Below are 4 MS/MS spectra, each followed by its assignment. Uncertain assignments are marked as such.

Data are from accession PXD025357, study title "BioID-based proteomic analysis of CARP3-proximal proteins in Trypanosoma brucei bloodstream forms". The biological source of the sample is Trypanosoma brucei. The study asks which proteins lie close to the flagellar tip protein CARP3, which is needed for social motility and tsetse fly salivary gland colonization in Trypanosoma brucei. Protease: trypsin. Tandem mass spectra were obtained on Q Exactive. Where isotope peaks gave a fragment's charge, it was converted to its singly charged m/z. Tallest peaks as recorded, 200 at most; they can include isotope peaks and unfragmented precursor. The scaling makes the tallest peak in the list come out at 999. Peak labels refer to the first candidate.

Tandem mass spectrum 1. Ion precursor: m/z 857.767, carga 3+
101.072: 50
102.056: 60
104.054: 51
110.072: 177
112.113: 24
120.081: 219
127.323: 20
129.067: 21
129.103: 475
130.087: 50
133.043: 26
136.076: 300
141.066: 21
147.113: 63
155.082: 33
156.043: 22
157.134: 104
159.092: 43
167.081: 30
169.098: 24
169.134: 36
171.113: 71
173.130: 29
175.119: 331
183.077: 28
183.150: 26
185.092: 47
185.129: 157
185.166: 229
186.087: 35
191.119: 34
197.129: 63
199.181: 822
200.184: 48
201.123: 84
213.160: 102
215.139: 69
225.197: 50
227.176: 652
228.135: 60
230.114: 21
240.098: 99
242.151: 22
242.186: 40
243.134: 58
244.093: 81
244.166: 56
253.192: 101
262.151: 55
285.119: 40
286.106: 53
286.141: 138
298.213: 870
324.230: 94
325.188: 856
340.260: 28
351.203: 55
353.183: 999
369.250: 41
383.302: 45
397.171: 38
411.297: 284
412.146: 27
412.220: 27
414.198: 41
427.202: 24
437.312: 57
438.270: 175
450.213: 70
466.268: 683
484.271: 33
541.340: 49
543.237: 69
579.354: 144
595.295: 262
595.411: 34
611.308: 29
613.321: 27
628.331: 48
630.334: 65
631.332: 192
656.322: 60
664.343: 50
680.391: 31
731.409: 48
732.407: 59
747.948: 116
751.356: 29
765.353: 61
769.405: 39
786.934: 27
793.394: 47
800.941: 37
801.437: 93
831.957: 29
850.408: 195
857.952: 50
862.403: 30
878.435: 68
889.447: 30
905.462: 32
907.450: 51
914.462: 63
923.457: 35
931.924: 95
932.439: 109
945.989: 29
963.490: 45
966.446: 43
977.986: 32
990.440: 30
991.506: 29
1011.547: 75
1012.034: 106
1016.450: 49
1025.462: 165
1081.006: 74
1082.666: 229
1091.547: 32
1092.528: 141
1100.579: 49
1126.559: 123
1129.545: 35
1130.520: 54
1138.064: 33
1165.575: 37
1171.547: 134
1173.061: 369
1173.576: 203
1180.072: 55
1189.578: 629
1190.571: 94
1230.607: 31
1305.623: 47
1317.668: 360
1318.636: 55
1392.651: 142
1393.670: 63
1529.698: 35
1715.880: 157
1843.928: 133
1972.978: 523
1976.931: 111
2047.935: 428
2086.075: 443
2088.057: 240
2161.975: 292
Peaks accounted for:
y1 +R: 175.119
y2 +S: 262.151
y4 +GM: 450.213
y6 +TL: 664.343
y7 +E: 793.394
y8 +G: 850.408
y9 +L: 963.490
y10 +Q: 1091.547
y13 +S(fo)GE: 1392.651
y14 +H: 1529.698
y14^2: 765.353
y17^2 +GEF: 931.924
y19 +AN: 2047.935
y20^2 +L: 1081.006
y22^2 +AL: 1173.061
b2 +LI: 227.176
b3 +A: 298.213
b4 +L: 411.297
b6 +LA: 595.411
a2: 199.181
a4: 383.302
internal ALLA: 369.250
imm Q: 101.072
imm E: 102.056
imm M: 104.054
imm H: 110.072
imm F: 120.081
a2 isotope: 200.184
Likeliest peptide: LIALLANGEFHS(fo)GEQLGETLGMSR
ID confidence: 60%
Lower-ranked matches: none found

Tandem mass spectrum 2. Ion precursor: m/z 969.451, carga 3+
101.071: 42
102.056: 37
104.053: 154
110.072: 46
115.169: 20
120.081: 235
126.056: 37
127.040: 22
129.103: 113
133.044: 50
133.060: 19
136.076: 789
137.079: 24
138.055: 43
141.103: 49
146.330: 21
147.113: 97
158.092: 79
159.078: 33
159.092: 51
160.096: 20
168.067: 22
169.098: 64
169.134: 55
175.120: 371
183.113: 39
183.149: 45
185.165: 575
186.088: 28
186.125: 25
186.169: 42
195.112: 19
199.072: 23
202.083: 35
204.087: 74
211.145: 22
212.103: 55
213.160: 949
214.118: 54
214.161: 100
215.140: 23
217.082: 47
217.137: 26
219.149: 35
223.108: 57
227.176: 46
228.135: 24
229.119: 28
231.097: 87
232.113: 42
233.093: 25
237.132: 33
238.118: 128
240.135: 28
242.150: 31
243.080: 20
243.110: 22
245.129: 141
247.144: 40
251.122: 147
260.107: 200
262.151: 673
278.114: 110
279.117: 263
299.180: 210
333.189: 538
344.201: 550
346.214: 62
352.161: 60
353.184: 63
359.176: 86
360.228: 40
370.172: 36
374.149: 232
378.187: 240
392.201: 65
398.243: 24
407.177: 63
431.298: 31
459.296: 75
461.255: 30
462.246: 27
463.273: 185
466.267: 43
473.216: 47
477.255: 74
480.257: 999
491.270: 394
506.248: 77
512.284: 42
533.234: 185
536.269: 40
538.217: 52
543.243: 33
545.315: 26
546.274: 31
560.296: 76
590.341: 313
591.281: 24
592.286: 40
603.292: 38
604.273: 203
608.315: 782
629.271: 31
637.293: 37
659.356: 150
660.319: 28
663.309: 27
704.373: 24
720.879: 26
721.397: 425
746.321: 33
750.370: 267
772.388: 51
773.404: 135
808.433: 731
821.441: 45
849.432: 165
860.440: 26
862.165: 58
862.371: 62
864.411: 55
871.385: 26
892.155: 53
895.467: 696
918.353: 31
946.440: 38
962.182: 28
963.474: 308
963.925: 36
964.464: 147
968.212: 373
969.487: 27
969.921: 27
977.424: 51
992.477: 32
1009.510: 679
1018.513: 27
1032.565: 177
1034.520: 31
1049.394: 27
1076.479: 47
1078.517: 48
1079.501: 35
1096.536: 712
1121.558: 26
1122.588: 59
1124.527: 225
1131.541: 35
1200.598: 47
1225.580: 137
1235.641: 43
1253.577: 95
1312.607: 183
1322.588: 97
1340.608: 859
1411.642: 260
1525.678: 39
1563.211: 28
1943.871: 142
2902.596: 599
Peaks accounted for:
y1 +R: 175.120
y2 +S: 262.151
y3 +A: 333.189
y4 +F: 480.257
y5 +Q: 608.315
y6 +L: 721.397
y7 +S: 808.433
y8 +S: 895.467
y9 +N: 1009.510
y10 +S: 1096.536
y11 +E: 1225.580
y12 +S(fo): 1340.608
y13 +A: 1411.642
y14 +N: 1525.678
y18: 1943.871
b2 +VL: 213.160
b3 +M: 344.201
b4 +F: 491.270
b5 +V: 590.341
b6 +C(cam): 750.370
b7 +V: 849.432
b8 +N: 963.474
y1-17: 158.092
y2-17: 245.129
y4-18: 462.246
y5-17: 591.281
y6-17: 704.373
y9-17: 992.477
y10-18: 1078.517
y10-17: 1079.501
y12-18: 1322.588
y18-17^2: 963.925
b8-17: 946.440
b11-18: 1200.598
a2: 185.165
a4: 463.273
a7: 821.441
internal PA-28: 141.103
internal AS: 159.078
internal PA: 169.098
internal NA: 186.088
internal VN-28: 186.125
internal ES-18: 199.072
internal SN: 202.083
internal NP: 212.103
internal VN: 214.118
internal ES: 217.082
internal FV-28: 219.149
internal VC(cam)-28: 232.113
internal LQ: 242.150
internal FV: 247.144
internal MF-28: 251.122
internal VC(cam): 260.107
internal YN: 278.114
internal MF: 279.117
internal VC(cam)V: 359.176
internal NPAS: 370.172
internal C(cam)VN: 374.149
internal MFV: 378.187
internal LMF: 392.201
internal FVC(cam): 407.177
internal VC(cam)VN: 473.216
internal PASYN: 533.234
internal MFVC(cam): 538.217
internal PASYNA: 604.273
imm Q: 101.071
imm E: 102.056
imm M: 104.053
imm F: 120.081
imm C(cam): 133.044
imm Y: 136.076
imm Y isotope: 137.079
a2 isotope: 186.169
b2 isotope: 214.161
Likeliest peptide: VLMFVC(cam)VNPASYNAS(fo)ESNSSLQFASR
ID confidence: 85%
Lower-ranked matches: none found
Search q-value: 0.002

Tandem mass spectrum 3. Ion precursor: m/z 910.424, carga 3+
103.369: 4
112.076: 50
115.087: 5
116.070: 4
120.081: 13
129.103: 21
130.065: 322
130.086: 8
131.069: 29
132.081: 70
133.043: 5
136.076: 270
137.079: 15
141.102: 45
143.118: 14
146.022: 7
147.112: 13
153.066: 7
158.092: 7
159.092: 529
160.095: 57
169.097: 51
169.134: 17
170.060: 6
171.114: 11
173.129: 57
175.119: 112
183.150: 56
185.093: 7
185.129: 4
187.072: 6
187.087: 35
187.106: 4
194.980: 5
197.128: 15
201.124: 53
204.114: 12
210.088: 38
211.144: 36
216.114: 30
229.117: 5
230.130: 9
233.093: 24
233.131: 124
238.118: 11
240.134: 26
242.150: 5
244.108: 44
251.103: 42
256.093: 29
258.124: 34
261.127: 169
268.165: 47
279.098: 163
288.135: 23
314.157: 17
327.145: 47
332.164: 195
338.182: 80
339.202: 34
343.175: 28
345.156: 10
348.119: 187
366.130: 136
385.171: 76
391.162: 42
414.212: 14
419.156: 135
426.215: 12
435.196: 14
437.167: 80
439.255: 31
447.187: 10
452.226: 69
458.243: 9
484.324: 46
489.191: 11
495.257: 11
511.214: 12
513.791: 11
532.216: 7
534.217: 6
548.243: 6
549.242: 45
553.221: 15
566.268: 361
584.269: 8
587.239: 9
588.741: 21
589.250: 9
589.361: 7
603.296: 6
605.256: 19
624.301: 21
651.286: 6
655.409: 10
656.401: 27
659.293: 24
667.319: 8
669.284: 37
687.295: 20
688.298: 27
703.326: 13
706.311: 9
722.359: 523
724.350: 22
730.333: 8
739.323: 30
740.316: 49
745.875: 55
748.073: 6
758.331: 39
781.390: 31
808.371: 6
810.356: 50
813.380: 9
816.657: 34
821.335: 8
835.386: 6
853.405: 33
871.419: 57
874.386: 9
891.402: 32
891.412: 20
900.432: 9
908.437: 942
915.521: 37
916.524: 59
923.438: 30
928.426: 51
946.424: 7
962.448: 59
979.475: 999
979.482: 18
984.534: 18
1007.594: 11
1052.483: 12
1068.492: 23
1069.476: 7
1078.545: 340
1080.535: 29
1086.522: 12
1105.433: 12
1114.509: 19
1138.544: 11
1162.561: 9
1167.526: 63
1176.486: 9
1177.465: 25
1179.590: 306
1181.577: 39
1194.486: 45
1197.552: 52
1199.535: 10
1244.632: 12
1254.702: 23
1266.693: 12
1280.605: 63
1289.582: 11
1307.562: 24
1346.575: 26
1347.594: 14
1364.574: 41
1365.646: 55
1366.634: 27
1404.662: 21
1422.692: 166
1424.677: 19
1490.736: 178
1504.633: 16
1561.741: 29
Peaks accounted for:
y1 +R: 175.119
y2 +Y: 338.182
y3 +N: 452.226
y4 +N: 566.268
y5 +K(fo): 722.359
y6 +W: 908.437
y7 +A: 979.475
y8 +V: 1078.545
y9 +T: 1179.590
y11 +GW: 1422.692
b2 +YD: 279.098
b3 +S: 366.130
b4 +A: 437.167
b5 +P: 534.217
b6 +A: 605.256
b7 +T: 706.311
b8 +D: 821.335
b13: 1194.486
y1-17: 158.092
y3-17: 435.196
y4-17: 549.242
y6-17: 891.412
y7-17: 962.448
y9-17: 1162.561
y21-17^2: 1138.544
b3-18: 348.119
b4-18: 419.156
b7-18: 688.298
b13-18: 1176.486
b15-18: 1346.575
a2: 251.103
internal AP-28: 141.102
internal LG-28: 143.118
internal AP: 169.097
internal LG: 171.114
internal TV-28: 173.129
internal AL: 185.129
internal TV: 201.124
internal GW-28: 216.114
internal AW-28: 230.130
internal APA: 240.134
internal ALG: 242.150
internal GW: 244.108
internal AW: 258.124
internal WT: 288.135
internal GWT-18: 327.145
internal WK(fo): 343.175
internal GWT: 345.156
internal PATD: 385.171
internal AWK(fo): 414.212
internal LGWT: 458.243
internal K(fo)NNY: 548.243
imm Y: 136.076
imm W: 159.092
imm Y isotope: 137.079
imm W isotope: 160.095
Likeliest peptide: YDSAPATDGSGTALGWTVAWK(fo)NNYR
ID confidence: 90%
Lower-ranked matches: none found
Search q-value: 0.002

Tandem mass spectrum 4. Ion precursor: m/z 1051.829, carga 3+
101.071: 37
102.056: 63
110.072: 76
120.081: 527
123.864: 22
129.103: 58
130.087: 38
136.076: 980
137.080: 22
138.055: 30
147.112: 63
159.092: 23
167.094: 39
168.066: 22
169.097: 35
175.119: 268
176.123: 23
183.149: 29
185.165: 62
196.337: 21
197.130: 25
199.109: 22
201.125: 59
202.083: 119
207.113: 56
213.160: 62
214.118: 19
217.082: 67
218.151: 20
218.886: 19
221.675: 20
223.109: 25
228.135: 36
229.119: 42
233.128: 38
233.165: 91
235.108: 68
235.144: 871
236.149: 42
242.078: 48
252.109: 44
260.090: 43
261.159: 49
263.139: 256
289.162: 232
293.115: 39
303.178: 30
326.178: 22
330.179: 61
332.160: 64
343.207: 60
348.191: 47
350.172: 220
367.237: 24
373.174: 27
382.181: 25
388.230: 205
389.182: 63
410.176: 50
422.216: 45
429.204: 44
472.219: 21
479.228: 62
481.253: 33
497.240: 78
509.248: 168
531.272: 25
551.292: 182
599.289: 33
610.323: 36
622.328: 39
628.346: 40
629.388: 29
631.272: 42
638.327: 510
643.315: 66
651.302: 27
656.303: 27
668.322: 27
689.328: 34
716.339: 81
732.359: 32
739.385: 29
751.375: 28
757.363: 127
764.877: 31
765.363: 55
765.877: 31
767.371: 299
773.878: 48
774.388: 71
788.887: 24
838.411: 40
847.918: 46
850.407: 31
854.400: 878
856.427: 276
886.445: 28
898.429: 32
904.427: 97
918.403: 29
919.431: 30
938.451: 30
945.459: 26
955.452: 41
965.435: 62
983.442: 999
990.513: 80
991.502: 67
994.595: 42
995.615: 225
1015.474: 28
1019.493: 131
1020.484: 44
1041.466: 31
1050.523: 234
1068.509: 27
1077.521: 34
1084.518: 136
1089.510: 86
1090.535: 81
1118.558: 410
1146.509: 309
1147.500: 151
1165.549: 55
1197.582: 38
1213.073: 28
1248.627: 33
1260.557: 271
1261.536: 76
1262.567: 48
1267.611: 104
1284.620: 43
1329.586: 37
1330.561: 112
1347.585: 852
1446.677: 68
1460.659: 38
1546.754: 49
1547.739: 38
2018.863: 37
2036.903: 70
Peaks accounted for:
y1 +R: 175.119
y2 +N: 289.162
y3 +V: 388.230
y4 +Y: 551.292
y5 +S: 638.327
y6 +E: 767.371
y7 +S: 854.400
y8 +E: 983.442
y9 +Y: 1146.509
y10 +N: 1260.557
y11 +S: 1347.585
y12 +L: 1460.659
b2 +YV: 263.139
b3 +S: 350.172
b4 +F: 497.240
b5 +L: 610.323
b9: 1019.493
b10 +V: 1118.558
b14: 1546.754
b14^2: 773.878
y8-18: 965.435
y11-18: 1329.586
y11-17: 1330.561
b3-18: 332.160
b4-18: 479.228
b14-18^2: 764.877
b15-18^2: 838.411
b19-17^2: 1077.521
a2: 235.144
a9: 991.502
internal VP: 197.130
internal PT: 199.109
internal LS: 201.125
internal SN: 202.083
internal SF-28: 207.113
internal VN: 214.118
internal ES: 217.082
internal FL-28: 233.165
internal SF: 235.108
internal GH(cam): 252.109
internal FL: 261.159
internal YE: 293.115
internal SFL-18: 330.179
internal SFL: 348.191
internal SAGH(cam): 410.176
internal AGH(cam)V: 422.216
imm E: 102.056
imm H: 110.072
imm F: 120.081
imm Y: 136.076
imm Y isotope: 137.080
y1 isotope: 176.123
a2 isotope: 236.149
Likeliest peptide: YVSFLSAGH(cam)VPTTEFLSNYESESYVNR
ID confidence: 70%
Lower-ranked matches: none found